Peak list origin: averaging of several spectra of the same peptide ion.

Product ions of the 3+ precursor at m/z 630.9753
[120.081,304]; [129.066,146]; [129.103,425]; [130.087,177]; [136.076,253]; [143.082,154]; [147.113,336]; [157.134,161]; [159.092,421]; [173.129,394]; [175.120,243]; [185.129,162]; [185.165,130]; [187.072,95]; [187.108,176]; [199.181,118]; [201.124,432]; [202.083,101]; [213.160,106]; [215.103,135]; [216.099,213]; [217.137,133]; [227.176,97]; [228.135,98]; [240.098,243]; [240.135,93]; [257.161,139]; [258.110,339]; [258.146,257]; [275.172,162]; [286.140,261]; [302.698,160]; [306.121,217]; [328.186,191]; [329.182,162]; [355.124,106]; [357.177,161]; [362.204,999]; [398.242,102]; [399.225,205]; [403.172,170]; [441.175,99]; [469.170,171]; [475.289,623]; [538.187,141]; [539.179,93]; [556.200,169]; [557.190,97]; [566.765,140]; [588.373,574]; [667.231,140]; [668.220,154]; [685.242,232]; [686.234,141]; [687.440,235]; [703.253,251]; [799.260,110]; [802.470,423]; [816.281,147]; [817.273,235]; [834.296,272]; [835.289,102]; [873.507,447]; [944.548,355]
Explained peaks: y1 at 147.11 | y2 at 275.17 | y3 at 362.20 | y4 at 475.29 | y5 at 588.37 | y6 at 687.44 | y7 at 802.47 | y8 at 873.51 | y9 at 944.55 | b2 at 258.11 | b6 at 703.25 | b7 at 834.30 | y1-H2O at 129.10 | y1-NH3 at 130.09 | y2-H2O at 257.16 | y2-NH3 at 258.15 | b2-H2O at 240.10 | b3-H2O at 355.12 | b4-H2O at 469.17 | b5-H2O at 556.20 | b5-NH3 at 557.19 | b6-H2O at 685.24 | b6-NH3 at 686.23 | b7-H2O at 816.28 | b7-NH3 at 817.27 | internal AA at 143.08 | internal LA-CO at 157.13 | internal IS-CO at 173.13 | internal LA at 185.13 | internal VI-CO at 185.17 | internal AD at 187.07 | internal DV-CO at 187.11 | internal II-CO at 199.18 | internal IS at 201.12 | internal NS at 202.08 | internal VI at 213.16 | internal DV at 215.10 | internal SQ at 216.10 | internal II at 227.18 | internal ADV at 286.14 | internal DVI at 328.19 | internal ISQ at 329.18 | internal AADV at 357.18 | internal ADVI at 399.23 | b7 isotope at 835.29
Sequence: EQDNSEMLAADVIISQK [99%]
Modifications: none; Molecular formula: C78H131N21O31S; Calculated monoisotopic mass: 1889.9041 Da; Matched intensity: 78%; Cleavages seen: 12 of 16

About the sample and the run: Sample species: Escherichia coli. Frag. method: HCD.